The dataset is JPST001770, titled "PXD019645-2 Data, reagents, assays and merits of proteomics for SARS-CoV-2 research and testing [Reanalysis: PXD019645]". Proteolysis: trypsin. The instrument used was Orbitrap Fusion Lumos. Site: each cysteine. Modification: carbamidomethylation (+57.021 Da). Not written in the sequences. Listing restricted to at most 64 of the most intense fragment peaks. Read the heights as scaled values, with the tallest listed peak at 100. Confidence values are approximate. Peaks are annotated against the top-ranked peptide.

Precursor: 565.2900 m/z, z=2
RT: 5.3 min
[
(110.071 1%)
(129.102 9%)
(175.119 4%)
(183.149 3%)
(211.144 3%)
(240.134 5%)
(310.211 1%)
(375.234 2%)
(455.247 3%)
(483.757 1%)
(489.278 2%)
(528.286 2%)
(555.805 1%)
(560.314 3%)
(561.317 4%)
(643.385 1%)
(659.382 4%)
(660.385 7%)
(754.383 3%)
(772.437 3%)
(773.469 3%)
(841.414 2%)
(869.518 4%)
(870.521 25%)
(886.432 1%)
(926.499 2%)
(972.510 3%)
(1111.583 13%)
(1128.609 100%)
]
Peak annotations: y(1) 175.119, y(5) 643.385, y(6) 772.437, y(7)++ 455.247, y(8)++ 483.757, Imm-H 110.071
ID: YGHENLQLR
Estimated confidence: 90%
Alternative assignments: none found
Mods: none
Monoisotopic mass: 1128.5676 Da
Matched intensity: 7%
Bonds covered: 5 of 8
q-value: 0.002
Stretches of unproven order: N5-L8